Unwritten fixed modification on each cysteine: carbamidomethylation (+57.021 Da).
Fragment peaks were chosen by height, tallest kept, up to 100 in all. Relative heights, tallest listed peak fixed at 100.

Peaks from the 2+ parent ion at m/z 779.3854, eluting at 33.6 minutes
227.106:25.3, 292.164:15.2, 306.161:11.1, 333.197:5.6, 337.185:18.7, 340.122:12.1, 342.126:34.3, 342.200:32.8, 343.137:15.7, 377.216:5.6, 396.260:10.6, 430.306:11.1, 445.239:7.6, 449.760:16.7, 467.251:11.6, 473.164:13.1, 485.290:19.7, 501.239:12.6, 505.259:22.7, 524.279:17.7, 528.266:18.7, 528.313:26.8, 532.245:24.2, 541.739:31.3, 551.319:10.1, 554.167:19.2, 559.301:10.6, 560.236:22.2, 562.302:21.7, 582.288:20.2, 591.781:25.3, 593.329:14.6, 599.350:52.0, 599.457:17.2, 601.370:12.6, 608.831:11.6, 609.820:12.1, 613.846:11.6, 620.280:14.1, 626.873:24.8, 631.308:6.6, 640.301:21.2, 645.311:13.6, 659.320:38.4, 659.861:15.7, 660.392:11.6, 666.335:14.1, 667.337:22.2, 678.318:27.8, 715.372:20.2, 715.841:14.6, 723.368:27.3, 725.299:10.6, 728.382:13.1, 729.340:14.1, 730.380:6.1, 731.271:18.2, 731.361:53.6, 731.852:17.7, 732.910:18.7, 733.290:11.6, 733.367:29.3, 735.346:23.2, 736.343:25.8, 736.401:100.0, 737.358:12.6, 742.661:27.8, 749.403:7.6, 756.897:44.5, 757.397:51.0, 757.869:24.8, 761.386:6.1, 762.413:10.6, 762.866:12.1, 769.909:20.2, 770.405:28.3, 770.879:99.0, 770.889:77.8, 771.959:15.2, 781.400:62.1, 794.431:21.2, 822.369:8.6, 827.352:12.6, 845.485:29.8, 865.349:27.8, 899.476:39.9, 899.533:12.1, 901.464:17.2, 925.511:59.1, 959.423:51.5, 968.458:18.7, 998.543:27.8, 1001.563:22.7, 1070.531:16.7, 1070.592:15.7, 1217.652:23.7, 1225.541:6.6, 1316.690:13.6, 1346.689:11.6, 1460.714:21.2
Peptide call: PEDFAVYHPGGALGK
P(correct): 99%
Not ruled out: nothing close
Modifications: none | Formula: C72H104N18O21 | Error: -3.9 ppm | Share of listed intensity explained: 23% | Bonds covered: 7 of 14 | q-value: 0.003 | Observed mass: 1556.756 Da
Identified fragments: 227.106: b2; 342.126: b3; 560.236: b5; 599.350: y7; 608.831: y12^2+; 666.335: y13^2+; 736.401: y8; 770.879: precursor-NH3^2+; 822.369: b7; 899.476: y9; 959.423: b8; 998.543: y10; 1460.714: y14

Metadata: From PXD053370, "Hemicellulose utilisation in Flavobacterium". The sample under study is from Flavobacterium sp. F52. Sample details: strain: DSM2064 (UW101); material: whole cells; medium: minimal A medium with xyloglucan. The protease used was trypsin. Instrument for these spectra: Orbitrap Fusion.